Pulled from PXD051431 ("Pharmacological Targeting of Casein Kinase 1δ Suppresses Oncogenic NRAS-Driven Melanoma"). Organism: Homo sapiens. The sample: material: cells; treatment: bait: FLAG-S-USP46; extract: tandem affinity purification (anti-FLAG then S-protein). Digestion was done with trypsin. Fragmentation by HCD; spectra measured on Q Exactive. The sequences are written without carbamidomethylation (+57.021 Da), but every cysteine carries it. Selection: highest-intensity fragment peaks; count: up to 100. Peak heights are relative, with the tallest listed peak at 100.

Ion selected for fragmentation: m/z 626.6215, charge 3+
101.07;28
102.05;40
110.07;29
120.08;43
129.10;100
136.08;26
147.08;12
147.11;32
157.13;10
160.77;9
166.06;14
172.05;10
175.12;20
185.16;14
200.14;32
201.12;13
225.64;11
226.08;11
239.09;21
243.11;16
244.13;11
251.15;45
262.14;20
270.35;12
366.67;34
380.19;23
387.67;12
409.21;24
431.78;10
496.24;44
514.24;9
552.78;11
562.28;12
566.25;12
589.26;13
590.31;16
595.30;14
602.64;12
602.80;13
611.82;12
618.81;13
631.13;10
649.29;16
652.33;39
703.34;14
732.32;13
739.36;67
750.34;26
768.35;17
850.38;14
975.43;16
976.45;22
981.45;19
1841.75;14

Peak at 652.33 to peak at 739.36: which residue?
Difference 87.03, in line with serine (S) (residue mass 87.03).

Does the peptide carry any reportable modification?
No modifications to list.

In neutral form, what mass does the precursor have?
That works out to 1876.843 Da: (m/z − 1.00728) × 3.

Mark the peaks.
y1 +K 147.11, y2 +D 262.14, y3 +F 409.21, y4 +S 496.24, y5 +V 595.30, y6 +G 652.33, y7 +S 739.36, y9 +NQ 981.45, b2 +IH 251.15, b3 +E 380.19, b5 +AD 566.25, b7 +TT 768.35, y1-H2O 129.10, y2-H2O 244.13, y8-NH3 850.38, b6-H2O 649.29, b7-H2O 750.34, internal NQ 243.11, immonium Q 101.07, immonium E 102.05, immonium H 110.07, immonium F 120.08

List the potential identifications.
{"IHEADTTENQSGVSFDK": "99%"}

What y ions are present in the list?
y1, y2, y3, y4, y5, y6, y7 and y9.